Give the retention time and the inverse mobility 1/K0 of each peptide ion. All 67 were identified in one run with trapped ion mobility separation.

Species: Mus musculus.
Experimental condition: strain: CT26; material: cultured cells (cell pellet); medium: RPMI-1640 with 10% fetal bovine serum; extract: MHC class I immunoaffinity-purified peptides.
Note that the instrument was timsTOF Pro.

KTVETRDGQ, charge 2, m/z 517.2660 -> 1/K0 0.850, RT 15.0 min
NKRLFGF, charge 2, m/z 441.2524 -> 1/K0 0.828, RT 15.7 min
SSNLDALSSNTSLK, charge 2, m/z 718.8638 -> 1/K0 1.030, RT 16.6 min
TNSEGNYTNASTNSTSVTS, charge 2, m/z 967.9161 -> 1/K0 1.177, RT 13.2 min
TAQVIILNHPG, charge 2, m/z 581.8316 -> 1/K0 0.945, RT 17.0 min
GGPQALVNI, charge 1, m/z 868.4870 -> 1/K0 0.841, RT 22.6 min
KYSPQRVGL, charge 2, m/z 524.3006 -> 1/K0 0.886, RT 10.8 min
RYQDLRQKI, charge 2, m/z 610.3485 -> 1/K0 0.961, RT 9.9 min
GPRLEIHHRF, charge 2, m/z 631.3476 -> 1/K0 0.970, RT 10.5 min
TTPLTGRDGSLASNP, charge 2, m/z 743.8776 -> 1/K0 1.051, RT 14.6 min
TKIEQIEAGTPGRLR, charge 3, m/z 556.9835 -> 1/K0 0.894, RT 13.2 min
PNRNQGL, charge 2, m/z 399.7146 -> 1/K0 0.766, RT 0.9 min
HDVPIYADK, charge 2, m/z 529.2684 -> 1/K0 0.933, RT 11.1 min
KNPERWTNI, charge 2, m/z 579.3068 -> 1/K0 0.918, RT 12.0 min
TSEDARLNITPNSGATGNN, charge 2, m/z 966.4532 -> 1/K0 1.150, RT 15.2 min
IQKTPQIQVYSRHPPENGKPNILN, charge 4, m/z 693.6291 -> 1/K0 0.937, RT 14.9 min
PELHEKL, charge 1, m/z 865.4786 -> 1/K0 1.002, RT 12.9 min
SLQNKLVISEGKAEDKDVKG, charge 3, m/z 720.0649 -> 1/K0 1.029, RT 12.1 min
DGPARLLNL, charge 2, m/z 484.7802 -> 1/K0 0.842, RT 23.0 min
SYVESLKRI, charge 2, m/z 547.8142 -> 1/K0 0.925, RT 14.7 min
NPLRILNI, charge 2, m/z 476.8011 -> 1/K0 0.846, RT 23.6 min
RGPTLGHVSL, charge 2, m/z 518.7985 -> 1/K0 0.862, RT 14.4 min
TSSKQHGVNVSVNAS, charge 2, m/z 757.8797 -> 1/K0 1.049, RT 9.7 min
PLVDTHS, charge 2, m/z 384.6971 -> 1/K0 0.764, RT 17.3 min
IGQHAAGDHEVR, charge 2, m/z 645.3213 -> 1/K0 1.019, RT 10.6 min
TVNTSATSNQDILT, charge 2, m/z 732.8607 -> 1/K0 1.014, RT 17.6 min
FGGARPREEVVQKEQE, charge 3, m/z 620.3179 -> 1/K0 0.869, RT 13.1 min
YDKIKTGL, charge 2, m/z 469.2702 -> 1/K0 0.854, RT 14.0 min
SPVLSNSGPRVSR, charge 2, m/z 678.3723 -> 1/K0 1.023, RT 10.9 min
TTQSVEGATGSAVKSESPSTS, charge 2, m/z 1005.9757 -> 1/K0 1.192, RT 12.7 min
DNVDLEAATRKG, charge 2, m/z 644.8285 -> 1/K0 0.974, RT 14.4 min
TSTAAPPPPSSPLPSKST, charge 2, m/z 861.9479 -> 1/K0 1.098, RT 14.4 min
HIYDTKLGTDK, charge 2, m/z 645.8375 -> 1/K0 1.010, RT 10.1 min
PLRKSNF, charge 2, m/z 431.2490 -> 1/K0 0.833, RT 9.4 min
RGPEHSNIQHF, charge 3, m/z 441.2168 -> 1/K0 0.817, RT 3.7 min
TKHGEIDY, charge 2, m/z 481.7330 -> 1/K0 0.828, RT 4.0 min
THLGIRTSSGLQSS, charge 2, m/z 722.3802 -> 1/K0 1.042, RT 12.1 min
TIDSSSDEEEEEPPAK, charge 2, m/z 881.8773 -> 1/K0 1.094, RT 11.6 min
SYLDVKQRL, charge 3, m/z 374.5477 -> 1/K0 0.779, RT 15.1 min
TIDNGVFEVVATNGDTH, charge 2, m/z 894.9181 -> 1/K0 1.121, RT 22.7 min
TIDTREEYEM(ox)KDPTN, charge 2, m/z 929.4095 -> 1/K0 1.158, RT 11.4 min
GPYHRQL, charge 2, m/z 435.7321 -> 1/K0 0.814, RT 3.3 min
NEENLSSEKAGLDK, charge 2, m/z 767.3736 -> 1/K0 1.065, RT 11.3 min
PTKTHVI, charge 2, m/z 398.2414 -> 1/K0 0.791, RT 3.4 min
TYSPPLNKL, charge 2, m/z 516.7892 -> 1/K0 0.873, RT 16.9 min
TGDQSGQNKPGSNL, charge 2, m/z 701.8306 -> 1/K0 0.980, RT 9.4 min
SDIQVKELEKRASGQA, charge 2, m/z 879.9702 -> 1/K0 1.170, RT 13.7 min
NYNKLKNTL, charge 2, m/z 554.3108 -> 1/K0 0.915, RT 10.2 min
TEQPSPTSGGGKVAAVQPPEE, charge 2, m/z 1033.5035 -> 1/K0 1.196, RT 14.9 min
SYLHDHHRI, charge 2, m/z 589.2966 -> 1/K0 0.943, RT 0.3 min
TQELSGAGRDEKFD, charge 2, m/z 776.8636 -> 1/K0 1.078, RT 11.8 min
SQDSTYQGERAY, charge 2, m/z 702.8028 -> 1/K0 0.982, RT 10.7 min
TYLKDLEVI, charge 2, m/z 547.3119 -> 1/K0 0.941, RT 23.3 min
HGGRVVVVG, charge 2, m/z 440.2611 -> 1/K0 0.819, RT 8.2 min
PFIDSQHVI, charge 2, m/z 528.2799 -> 1/K0 0.874, RT 19.9 min
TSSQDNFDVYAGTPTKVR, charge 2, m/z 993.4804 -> 1/K0 1.212, RT 15.8 min
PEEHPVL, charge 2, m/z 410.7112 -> 1/K0 0.789, RT 14.3 min
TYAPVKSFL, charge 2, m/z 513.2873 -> 1/K0 0.863, RT 20.4 min
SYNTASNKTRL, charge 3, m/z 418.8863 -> 1/K0 0.730, RT 7.6 min
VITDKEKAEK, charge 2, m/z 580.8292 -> 1/K0 0.933, RT 9.7 min
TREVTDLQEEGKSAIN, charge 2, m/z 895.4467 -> 1/K0 1.129, RT 13.7 min
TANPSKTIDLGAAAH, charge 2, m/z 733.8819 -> 1/K0 1.049, RT 13.3 min
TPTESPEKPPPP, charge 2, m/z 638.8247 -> 1/K0 0.948, RT 11.0 min
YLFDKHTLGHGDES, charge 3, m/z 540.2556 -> 1/K0 0.814, RT 13.8 min
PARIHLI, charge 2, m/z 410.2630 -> 1/K0 0.806, RT 15.6 min
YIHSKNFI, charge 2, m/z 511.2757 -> 1/K0 0.888, RT 12.1 min
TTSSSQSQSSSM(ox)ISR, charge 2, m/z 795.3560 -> 1/K0 1.038, RT 3.5 min